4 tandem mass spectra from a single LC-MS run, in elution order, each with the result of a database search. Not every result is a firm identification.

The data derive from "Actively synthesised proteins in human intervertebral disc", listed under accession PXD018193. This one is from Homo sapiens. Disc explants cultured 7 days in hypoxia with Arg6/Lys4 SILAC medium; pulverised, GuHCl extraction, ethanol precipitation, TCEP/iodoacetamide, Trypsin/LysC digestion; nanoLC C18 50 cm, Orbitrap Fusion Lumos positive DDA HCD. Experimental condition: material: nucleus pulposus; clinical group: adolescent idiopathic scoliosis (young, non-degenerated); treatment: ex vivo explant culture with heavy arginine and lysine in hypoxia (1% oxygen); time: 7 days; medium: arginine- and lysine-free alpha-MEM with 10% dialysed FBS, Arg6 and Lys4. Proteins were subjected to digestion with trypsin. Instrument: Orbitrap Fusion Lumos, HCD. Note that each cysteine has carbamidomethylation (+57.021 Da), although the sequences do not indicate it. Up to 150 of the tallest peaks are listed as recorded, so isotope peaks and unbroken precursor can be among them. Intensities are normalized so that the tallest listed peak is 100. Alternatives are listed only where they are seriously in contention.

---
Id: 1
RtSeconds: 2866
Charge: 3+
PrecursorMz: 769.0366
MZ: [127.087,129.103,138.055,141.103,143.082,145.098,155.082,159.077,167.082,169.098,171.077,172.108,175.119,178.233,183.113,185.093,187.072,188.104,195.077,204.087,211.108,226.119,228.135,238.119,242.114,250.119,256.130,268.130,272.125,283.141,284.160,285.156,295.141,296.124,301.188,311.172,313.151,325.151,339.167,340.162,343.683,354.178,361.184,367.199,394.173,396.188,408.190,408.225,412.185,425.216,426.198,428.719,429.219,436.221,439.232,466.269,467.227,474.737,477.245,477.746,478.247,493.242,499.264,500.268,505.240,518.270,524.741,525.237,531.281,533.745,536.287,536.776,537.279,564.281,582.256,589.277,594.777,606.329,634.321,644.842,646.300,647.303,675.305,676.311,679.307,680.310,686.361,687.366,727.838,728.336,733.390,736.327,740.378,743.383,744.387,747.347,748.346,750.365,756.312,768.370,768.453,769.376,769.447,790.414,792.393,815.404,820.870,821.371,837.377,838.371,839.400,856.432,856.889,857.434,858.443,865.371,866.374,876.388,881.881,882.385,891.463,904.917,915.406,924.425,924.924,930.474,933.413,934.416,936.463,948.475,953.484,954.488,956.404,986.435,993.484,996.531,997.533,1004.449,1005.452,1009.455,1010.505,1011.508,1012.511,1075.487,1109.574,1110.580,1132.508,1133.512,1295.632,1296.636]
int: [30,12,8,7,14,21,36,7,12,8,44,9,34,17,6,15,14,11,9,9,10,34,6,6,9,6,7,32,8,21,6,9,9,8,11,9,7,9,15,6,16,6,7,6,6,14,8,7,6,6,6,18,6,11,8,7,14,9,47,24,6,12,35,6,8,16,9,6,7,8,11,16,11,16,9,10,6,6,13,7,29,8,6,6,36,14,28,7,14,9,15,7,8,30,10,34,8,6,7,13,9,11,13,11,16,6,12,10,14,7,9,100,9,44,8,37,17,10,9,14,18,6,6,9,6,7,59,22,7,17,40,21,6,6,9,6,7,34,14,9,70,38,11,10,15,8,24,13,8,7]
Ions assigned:
ion	m/z
b(2)	159.077
y(1)	175.119
a(3)	228.135
b(3)-18	238.119
b(3)	256.130
internal GPP[+15.9949]	268.130
internal GPQ	283.141
y(5)(2+)	295.141
internal GPP[+15.9949]G	325.151
internal GPQG	340.162
internal PQGA	354.178
y(3)	361.184
internal PP[+15.9949]GV	367.199
b(5)-18	408.190
internal PQGAA	425.216
b(5)	426.198
internal PP[+15.9949]GVV	466.269
b(6)-18	505.240
y(5)	589.277
y(6)	646.300
y(6) 13C	647.303
b(8)-18	675.305
y(14)(2+)	679.307
y(7)	747.347
y(7) 13C	748.346
b(9)	792.393
y(8)	876.388
b(10)	891.463
y(9)-18	915.406
b(11)-18	930.474
y(9)	933.413
y(9) 13C	934.416
b(11)	948.475
y(10)-18	986.435
y(10)	1004.449
y(10) 13C	1005.452
y(11)	1075.487
y(12)	1132.508
y(12) 13C	1133.512
Candidate: TGPP[+15.9949]GPP[+15.9949]GVVGPQGAAGETGPMGER
ID confidence: favoured, 70%
Not ruled out: another sequence or form (outside chance, 30%)

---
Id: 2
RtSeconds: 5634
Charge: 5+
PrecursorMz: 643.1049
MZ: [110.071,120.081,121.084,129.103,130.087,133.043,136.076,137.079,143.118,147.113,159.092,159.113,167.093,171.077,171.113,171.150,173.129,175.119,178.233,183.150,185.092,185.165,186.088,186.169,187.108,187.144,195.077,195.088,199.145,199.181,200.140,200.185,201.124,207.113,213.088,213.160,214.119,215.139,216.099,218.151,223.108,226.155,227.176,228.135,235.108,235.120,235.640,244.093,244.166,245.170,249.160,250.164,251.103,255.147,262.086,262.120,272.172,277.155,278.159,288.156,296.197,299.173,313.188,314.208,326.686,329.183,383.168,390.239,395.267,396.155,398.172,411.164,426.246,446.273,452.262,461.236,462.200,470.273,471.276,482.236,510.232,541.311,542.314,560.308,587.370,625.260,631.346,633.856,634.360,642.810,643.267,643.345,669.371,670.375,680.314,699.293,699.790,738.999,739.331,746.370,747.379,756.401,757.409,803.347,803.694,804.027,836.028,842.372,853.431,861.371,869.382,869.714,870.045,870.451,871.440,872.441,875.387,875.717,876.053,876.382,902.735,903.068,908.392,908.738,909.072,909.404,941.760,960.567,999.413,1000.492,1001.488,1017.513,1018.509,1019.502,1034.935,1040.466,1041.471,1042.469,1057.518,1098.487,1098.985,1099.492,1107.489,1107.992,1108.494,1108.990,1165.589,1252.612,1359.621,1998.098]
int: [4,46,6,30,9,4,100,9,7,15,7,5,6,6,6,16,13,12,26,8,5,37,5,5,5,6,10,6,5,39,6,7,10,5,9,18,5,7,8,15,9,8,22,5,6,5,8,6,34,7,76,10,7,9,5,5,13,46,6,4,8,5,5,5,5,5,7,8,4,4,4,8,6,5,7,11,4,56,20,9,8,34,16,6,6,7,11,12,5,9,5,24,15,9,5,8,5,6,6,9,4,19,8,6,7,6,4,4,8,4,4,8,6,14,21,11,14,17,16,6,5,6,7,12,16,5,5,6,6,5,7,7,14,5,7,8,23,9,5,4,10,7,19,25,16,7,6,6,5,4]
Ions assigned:
ion	m/z
immonium H	110.071
y(1)-18	129.103
y(1)-17	130.087
immonium C(cam)	133.043
immonium Y	136.076
immonium Y 13C	137.079
y(1)	147.113
y(2)-18	200.140
y(2)-17	201.124
y(2)	218.151
internal GGL	228.135
a(2)	249.160
a(2) 13C	250.164
b(2)	277.155
b(2) 13C	278.159
y(3)-18	329.183
b(3)	390.239
internal TDGH	411.164
y(4)	461.236
y(5)	560.308
y(6)	631.346
b(12)(2+)	669.371
y(13)(2+)	699.293
y(13)(2+) 13C	699.790
y(7)	746.370
y(7) 13C	747.379
y(22)(3+)	803.347
y(24)(3+)	875.387
y(24)(3+) 13C	875.717
y(24)(3+) 13C2	876.053
y(24)(3+) 13C3	876.382
y(25)(3+)	908.392
y(20)-18(2+)	1098.487
y(20)-17(2+)	1098.985
y(20)-17(2+) 13C	1099.492
y(20)(2+)	1107.489
y(20)(2+) 13C	1107.992
y(20)(2+) 13C2	1108.494
y(20)(2+) 13C3	1108.990
Candidate: YLIVVTDGHPLEGYKEPCGGLEDAVNEAK + a calcium ion in place of two protons (+37.947 Da) (site open)
ID confidence: probable, 90%
Source protein: Collagen alpha-1(VI) chain (COL6A1, P12109)

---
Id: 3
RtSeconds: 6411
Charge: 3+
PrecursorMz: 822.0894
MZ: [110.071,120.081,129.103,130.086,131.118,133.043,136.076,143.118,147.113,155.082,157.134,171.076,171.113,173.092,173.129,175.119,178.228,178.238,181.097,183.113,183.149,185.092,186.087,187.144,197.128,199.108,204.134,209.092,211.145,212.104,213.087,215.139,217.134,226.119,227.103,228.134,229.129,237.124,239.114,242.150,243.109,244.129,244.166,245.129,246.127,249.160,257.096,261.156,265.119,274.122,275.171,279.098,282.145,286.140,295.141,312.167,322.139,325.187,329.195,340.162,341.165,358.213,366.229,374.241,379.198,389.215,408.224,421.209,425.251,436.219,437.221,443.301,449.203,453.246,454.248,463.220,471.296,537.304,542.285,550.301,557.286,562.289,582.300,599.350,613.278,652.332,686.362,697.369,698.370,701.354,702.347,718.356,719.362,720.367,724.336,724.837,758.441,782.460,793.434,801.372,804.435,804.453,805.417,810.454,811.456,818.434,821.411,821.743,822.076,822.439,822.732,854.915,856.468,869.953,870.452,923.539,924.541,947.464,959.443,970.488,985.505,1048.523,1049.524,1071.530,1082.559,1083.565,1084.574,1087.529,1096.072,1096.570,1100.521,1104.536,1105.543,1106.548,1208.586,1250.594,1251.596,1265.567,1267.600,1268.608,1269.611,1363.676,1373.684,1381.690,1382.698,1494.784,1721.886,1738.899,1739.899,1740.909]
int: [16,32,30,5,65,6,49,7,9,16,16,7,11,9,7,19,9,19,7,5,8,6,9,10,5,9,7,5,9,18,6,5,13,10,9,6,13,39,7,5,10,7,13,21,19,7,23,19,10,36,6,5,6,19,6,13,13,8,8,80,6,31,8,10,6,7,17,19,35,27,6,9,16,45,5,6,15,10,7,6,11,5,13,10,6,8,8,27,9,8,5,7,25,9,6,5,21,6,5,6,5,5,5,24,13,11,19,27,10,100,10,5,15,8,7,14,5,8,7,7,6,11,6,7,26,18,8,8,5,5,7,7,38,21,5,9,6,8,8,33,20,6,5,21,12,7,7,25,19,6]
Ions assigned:
ion	m/z
immonium H	110.071
immonium F	120.081
immonium C(cam)	133.043
immonium Y	136.076
internal PGG	212.104
internal GGQ	243.109
a(2)	246.127
b(2)	274.122
internal YGT	322.139
internal PGGQ	340.162
internal PGGQ 13C	341.165
internal LPF	358.213
y(3)	366.229
internal PGGQL	453.246
internal PGGQL 13C	454.248
internal LPFL	471.296
internal FLLY	537.304
internal PGGQLP	550.301
y(5)	582.300
b(6)	613.278
y(6)-18	701.354
y(6)	719.362
y(6) 13C	720.367
y(7)	818.434
y(15)(2+)	869.953
y(15)(2+) 13C	870.452
y(8)	947.464
b(9)	970.488
y(9)	1048.523
y(9) 13C	1049.524
y(10)-18	1087.529
y(20)(2+)	1096.072
y(20)(2+) 13C	1096.570
y(10)	1105.543
y(10) 13C	1106.548
y(11)-18	1250.594
y(11)-18 13C	1251.596
y(11)	1268.608
y(11) 13C	1269.611
y(12)-18	1363.676
y(12)	1381.690
y(12) 13C	1382.698
y(13)	1494.784
y(15)-17	1721.886
y(15)	1738.899
y(15) 13C	1739.899
y(15) 13C2	1740.909
Candidate: LCPGGQLPFLLYGTEVHTDTNK[+4.0251]
ID confidence: secure, 99%
Mods: a SILAC label on K22; Source protein: Chloride intracellular channel protein 1 (CLIC1, O00299); Order not shown by the fragments: L1-C2, P3-Q6, P8-F9, T18-D19, T20-K22

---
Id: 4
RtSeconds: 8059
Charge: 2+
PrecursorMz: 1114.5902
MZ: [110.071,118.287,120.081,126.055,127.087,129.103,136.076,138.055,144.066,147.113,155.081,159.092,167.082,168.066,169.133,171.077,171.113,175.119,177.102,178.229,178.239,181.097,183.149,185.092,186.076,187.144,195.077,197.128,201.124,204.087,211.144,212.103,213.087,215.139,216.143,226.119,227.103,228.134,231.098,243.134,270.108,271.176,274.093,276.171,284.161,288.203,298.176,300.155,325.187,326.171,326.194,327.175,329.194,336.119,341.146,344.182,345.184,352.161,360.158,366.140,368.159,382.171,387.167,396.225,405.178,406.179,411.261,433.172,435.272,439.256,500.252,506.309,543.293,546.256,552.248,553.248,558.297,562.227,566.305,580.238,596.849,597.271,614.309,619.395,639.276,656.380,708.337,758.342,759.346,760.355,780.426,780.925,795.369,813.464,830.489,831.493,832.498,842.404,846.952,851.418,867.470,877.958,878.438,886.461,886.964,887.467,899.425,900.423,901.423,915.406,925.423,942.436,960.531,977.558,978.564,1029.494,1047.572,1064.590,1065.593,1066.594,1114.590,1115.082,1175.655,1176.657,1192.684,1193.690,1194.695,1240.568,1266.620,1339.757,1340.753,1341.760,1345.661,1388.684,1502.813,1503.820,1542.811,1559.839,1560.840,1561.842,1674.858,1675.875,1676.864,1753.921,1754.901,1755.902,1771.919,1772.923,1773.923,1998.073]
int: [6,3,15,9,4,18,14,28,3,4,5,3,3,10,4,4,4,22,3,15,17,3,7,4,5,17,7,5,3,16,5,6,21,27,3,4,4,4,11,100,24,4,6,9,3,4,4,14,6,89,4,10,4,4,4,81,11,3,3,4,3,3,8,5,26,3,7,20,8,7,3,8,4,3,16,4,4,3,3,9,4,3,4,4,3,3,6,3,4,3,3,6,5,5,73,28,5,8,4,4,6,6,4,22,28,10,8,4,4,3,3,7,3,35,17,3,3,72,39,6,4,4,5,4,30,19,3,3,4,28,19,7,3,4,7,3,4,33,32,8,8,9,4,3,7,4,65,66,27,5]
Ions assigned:
ion	m/z
immonium F	120.081
immonium Y	136.076
y(1)	175.119
internal IP-28	183.149
internal PN[+0.9840]-28	185.092
internal IP	211.144
internal PN	212.103
internal PN[+0.9840]	213.087
a(2)	215.139
a(2) 13C	216.143
internal NL	228.134
internal ET	231.098
b(2)	243.134
internal PN[+0.9840]G	270.108
y(2)-17	271.176
internal FK	276.171
y(2)	288.203
internal PNL	325.187
b(3)-18	326.171
b(3)-18 13C	327.175
internal N[+0.9840]GY	336.119
b(3)	344.182
b(3) 13C	345.184
internal GYF	368.159
internal PNLA	396.225
internal PN[+0.9840]GY	433.172
y(3)	435.272
b(4)-18	439.256
y(4)	506.309
internal PNLAF	543.293
internal PN[+0.9840]GYF	580.238
y(10)(2+)	596.849
y(5)	619.395
internal PNLAFI	656.380
internal PN[+0.9840]GYFK	708.337
y(13)(2+)	780.426
y(13)(2+) 13C	780.925
y(7)-17	813.464
y(7)	830.489
y(7) 13C	831.493
y(7) 13C2	832.498
y(15)(2+)	886.461
y(15)(2+) 13C	886.964
y(15)(2+) 13C2	887.467
y(8)-17	960.531
y(8)	977.558
y(8) 13C	978.564
y(9)-17	1047.572
y(9)	1064.590
y(9) 13C	1065.593
y(9) 13C2	1066.594
parent(2+)	1114.590
parent(2+) 13C	1115.082
y(10)-17	1175.655
y(10)-17 13C	1176.657
y(10)	1192.684
y(10) 13C	1193.690
y(10) 13C2	1194.695
y(11)	1339.757
y(11) 13C	1340.753
y(11) 13C2	1341.760
y(12)	1502.813
y(12) 13C	1503.820
y(13)-17	1542.811
y(13)	1559.839
y(13) 13C	1560.840
y(13) 13C2	1561.842
y(14)	1674.858
y(14) 13C	1675.875
y(14) 13C2	1676.864
y(15)-18	1753.921
y(15)-17	1754.901
y(15)-17 13C	1755.902
y(15)	1771.919
y(15) 13C	1772.923
y(15) 13C2	1773.923
Candidate: IETIPN[+0.9840]GYFKSFPNLAFIR
ID confidence: probable, 90%
Mods: deamidation on N6; Source protein: Prolargin (PRELP, P51888); Order not shown by the fragments: I1-E2, P13-N14